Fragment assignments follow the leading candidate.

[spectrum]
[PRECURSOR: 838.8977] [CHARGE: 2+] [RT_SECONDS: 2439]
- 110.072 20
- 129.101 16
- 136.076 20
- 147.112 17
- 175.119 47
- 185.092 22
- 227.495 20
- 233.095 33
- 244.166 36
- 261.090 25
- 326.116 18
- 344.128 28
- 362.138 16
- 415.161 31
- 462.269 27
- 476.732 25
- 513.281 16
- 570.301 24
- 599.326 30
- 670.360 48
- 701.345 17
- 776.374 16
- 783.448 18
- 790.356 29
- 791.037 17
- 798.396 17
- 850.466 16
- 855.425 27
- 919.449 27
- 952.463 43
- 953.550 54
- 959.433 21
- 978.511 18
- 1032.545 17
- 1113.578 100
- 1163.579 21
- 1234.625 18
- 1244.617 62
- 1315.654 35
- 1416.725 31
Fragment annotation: y_1 +R = 175.119, y_4 +SLS = 462.269, y_5 +H = 599.326, y_6 +A = 670.360, y_7 +L = 783.448, y_9 +LG = 953.550, y_10 +C(cam) = 1113.578, y_11 +M = 1244.617, y_12 +A = 1315.654, y_13 +T = 1416.725, b_2 +EM = 261.090, b_3 +T = 362.138, b_3-H2O = 344.128, b_4-H2O = 415.161, a_2 = 233.095, Imm-H = 110.072
Sequence: EMTAMC(cam)LGLAHSLSR
P(correct): 99%
Elemental formula: C68H117N21O22S3; Calculated monoisotopic mass: 1675.7844 Da; Precursor error: -2.1 ppm; Organism: Bos taurus; Measured neutral mass: 1675.781 Da

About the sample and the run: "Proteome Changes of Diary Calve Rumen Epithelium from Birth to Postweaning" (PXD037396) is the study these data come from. Taxonomy: Bos taurus. The sample: strain: Holstein; material: rumen epithelium. enzyme=trypsin. Note that the data were acquired on Q Exactive HF with HCD fragmentation.